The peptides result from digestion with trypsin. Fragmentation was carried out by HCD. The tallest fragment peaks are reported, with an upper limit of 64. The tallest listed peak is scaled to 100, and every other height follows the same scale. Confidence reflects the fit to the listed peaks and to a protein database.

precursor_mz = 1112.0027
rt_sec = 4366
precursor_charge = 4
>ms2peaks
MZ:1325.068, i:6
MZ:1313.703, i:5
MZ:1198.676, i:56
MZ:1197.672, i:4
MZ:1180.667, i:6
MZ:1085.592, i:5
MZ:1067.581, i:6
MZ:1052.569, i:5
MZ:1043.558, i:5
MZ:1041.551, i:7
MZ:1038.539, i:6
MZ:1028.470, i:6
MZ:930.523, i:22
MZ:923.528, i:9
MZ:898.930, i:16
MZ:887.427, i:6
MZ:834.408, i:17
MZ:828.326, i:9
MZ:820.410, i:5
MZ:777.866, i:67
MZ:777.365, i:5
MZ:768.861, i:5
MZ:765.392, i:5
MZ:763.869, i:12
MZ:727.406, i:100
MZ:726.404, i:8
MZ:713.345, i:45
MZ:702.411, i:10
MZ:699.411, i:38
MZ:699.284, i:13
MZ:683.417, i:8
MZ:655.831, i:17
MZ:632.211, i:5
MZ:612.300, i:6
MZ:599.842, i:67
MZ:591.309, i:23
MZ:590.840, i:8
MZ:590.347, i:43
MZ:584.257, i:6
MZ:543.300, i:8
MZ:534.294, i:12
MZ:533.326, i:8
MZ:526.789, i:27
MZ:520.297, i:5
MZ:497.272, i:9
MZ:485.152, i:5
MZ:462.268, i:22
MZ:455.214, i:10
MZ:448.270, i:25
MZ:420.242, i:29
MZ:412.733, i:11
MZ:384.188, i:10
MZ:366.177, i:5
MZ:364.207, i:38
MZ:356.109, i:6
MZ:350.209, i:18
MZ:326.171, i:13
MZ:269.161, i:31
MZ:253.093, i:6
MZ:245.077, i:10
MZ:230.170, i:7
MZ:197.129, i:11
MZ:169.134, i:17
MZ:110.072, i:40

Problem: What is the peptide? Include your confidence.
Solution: [+304.2071]-DLGHPVEEEDELESGDQEDEDDESEDPGK[+304.2071]DLDHI (confidence 99%)

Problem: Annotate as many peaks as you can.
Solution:
- 110.07: imm(H)
- 169.13: PV-CO internal
- 197.13: PV internal
- 245.08: ED internal
- 253.09: DH internal
- 269.16: y2
- 326.17: PVE internal
- 364.21: b4++
- 366.18: y3-H2O
- 384.19: y3
- 412.73: b5++
- 420.24: b1
- 455.21: PVEE internal
- 462.27: b6++
- 497.27: y4
- 526.79: b7++
- 533.33: b2
- 584.26: PVEEE internal
- 590.35: b3
- 590.84: y8-H2O++
- 591.31: b8++
- 599.84: y8++
- 612.30: y5
- 655.83: b9++
- 699.28: PVEEED internal
- 699.41: a4
- 702.41: DPGK[+304.2071] internal
- 713.35: b10++
- 727.41: b4
- 765.39: y11++
- 768.86: b11-H2O++
- 777.87: b11++
- 834.41: b12++
- 887.43: y13++
- 898.93: b13++
- 923.53: b6
- 930.52: PGK[+304.2071]DLD internal
- 1028.47: b16++
- 1052.57: b7
- 1180.67: y8-H2O
- 1198.68: y8
- 1313.70: y9
- 1325.07: y21++

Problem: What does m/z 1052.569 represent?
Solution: m/z 1052.569 is assigned as b7, that is, the first 7 residues (DLGHPVE), charge 1+.

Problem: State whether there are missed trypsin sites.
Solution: 1, after K29.